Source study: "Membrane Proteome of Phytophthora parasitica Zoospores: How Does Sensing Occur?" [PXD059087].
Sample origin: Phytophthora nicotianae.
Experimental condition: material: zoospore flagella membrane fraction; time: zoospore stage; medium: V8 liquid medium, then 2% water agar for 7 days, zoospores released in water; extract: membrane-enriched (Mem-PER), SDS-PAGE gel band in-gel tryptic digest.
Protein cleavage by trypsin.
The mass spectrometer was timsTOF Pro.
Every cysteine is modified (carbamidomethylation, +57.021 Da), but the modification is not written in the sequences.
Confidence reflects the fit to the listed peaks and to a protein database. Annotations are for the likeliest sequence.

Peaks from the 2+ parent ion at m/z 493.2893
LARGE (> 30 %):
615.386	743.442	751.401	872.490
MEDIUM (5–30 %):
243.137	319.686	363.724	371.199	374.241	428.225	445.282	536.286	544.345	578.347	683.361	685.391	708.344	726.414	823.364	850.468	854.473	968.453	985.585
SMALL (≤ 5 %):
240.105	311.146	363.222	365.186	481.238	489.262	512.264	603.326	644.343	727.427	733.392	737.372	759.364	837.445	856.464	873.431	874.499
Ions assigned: {"b(2)": 243.14, "b(3)": 371.20, "y(3)": 374.24, "y(8)-NH3²⁺": 428.23, "y(4)": 445.28, "y(5)": 544.35, "y(6)": 615.39, "y(7)-NH3": 726.41, "y(7)": 743.44, "y(8)-H2O": 854.47, "y(8)": 872.49}
Assignment: IEQAVAQVK - secure, 99%
Modifications: none
Formula: C43H76N12O14
Mass error: +3.7 ppm
Share of listed intensity explained: 64%
Backbone bonds with an ion: 6 of 8
Precursor neutral mass: 984.564 Da